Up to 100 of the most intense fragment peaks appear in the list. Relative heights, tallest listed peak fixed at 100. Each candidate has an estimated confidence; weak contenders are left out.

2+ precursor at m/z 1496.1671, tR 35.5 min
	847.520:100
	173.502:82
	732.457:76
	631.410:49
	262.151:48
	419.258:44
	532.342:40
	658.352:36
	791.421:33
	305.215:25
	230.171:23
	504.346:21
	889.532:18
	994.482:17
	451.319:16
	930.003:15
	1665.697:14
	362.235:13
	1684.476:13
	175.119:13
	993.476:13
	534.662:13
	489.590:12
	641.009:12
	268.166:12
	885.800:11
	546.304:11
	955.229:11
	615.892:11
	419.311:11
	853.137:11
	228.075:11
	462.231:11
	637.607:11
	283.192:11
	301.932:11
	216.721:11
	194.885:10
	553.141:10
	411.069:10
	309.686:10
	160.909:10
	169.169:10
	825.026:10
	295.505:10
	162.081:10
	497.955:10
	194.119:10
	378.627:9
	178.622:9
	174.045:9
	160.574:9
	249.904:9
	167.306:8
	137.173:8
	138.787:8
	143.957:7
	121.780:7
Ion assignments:
175.119: y1
262.151: y2
305.215: tag ion
362.235: b1
462.231: y4
658.352: y6
791.421: b5
993.476: b7
Leading candidate: [TMTpro]-GNSLDSDEC[Carbamidomethyl]SLSSGTQSSGC[Carbamidomethyl]PVAESR - strong, 90%
PTMs: a TMTpro tag on the N-terminus, carbamidomethylation on C9 and carbamidomethylation on C20
Molecular formula: C110[13C]7H192N34[15N]2O51S2
Calculated monoisotopic mass: 2990.3154 Da
Precursor mass error: +1.4 ppm
Explained intensity: 18%
Bonds covered: 7 of 25
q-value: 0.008
Protein's organism: Rattus norvegicus
Measured neutral mass: 2990.320 Da

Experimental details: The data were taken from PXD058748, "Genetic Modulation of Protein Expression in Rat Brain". Source species: Rattus norvegicus. Protease for the digest: trypsin. Instrument and fragmentation method: Orbitrap Fusion, HCD.